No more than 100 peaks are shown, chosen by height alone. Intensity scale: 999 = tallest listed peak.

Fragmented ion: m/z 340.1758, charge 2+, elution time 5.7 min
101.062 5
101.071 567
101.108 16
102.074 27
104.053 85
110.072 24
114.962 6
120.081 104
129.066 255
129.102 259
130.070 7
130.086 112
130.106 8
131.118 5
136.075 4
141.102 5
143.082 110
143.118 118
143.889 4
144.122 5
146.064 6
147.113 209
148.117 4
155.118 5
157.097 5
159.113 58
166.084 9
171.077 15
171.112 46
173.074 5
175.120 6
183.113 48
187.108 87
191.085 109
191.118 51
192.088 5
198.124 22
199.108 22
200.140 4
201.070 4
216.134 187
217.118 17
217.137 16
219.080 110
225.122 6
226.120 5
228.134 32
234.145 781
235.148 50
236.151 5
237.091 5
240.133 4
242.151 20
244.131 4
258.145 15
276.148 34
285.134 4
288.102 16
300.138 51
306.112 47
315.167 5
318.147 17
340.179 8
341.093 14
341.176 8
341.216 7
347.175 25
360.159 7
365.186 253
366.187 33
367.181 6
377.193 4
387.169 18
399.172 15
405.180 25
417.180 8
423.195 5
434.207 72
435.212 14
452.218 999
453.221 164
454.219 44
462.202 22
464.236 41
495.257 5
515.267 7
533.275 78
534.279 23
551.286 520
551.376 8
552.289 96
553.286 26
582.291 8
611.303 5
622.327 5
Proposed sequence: GAVSMSK
Est. probability: 98%
Modifications: none | Error: -0.0 ppm | Bond coverage: 6 of 6 | Protein match: Magnesium-transporting ATPase, P-type 1 (mgtA, Q180M0) | Precursor neutral mass: 678.337 Da | Order not fixed by the main ion series: none
Explained peaks:
147.11  y1
234.15  y2
365.19  y3
452.22  y4
551.29  y5
276.15  y5²⁺
622.33  y6
129.07  b2
228.13  b3
315.17  b4
129.10  y1-H2O
130.09  y1-NH3
216.13  y2-H2O
217.12  y2-NH3
347.18  y3-H2O
434.21  y4-H2O
533.28  y5-H2O
101.07  a2
200.14  a3
143.12  internal AV-CO
159.11  internal VS-CO
171.11  internal AV
187.11  internal VS
191.09  internal SM-CO
201.07  internal SM-H2O
219.08  internal SM
240.13  internal AVS-H2O
258.15  internal AVS
288.10  internal SMS-H2O
300.14  internal VSM-H2O
306.11  internal SMS
318.15  internal VSM
405.18  internal VSMS
101.11  imm. K
104.05  imm. M
102.07  a2 iso1
130.07  b2 iso1
130.11  y1-H2O iso1
144.12  internal AV-CO iso1
148.12  y1 iso1
192.09  internal SM-CO iso1
217.14  y2-H2O iso1
235.15  y2 iso1
236.15  y2 iso2
366.19  y3 iso1
435.21  y4-H2O iso1
453.22  y4 iso1
534.28  y5-H2O iso1
552.29  y5 iso1

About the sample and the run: organism=Clostridioides difficile 630. The sample: strain: 630Δerm; genotype: wild type; material: cells; medium: brain heart infusion; treatment: none (control, before nisin); time: 0 min; extract: membrane fraction; method: Q Exactive, top10 DDA. Digestion of the proteins employed trypsin. Frag. method: HCD.